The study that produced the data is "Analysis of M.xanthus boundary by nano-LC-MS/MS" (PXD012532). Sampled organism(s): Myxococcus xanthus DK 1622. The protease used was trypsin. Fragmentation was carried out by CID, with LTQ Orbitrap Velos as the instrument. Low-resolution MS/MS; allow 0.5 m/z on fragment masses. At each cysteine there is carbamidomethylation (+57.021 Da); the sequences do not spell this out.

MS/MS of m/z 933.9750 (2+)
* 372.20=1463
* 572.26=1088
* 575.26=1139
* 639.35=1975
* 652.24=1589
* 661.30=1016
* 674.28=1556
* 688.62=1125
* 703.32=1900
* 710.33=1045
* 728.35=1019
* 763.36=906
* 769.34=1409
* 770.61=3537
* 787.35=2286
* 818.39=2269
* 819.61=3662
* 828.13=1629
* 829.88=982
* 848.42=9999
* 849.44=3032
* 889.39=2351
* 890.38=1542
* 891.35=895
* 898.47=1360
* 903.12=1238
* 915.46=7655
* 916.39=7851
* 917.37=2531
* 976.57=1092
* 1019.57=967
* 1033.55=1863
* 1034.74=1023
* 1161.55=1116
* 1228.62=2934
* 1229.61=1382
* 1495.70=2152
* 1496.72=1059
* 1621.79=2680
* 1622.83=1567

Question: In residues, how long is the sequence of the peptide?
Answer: Residues: 17.

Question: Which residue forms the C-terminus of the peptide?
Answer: R, arginine.

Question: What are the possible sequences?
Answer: LVDYSQQGKPVSGFDAR
ID confidence: secure

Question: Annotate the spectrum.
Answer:
652.24,y(6)
770.61,y(14)++
828.13,y(15)++
848.42,y(8)
849.44,y(8) iso1
976.57,y(9)
1019.57,b(9)
1033.55,y(10)
1034.74,y(10) iso1
1161.55,y(11)
1621.79,b(15)
1622.83,b(15) iso1

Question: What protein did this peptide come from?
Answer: Lipoprotein (MXAN_3957, Q1D5D6), residues 214 to 230.

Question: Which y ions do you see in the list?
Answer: y6, y8, y9, y10, y11, y14 and y15.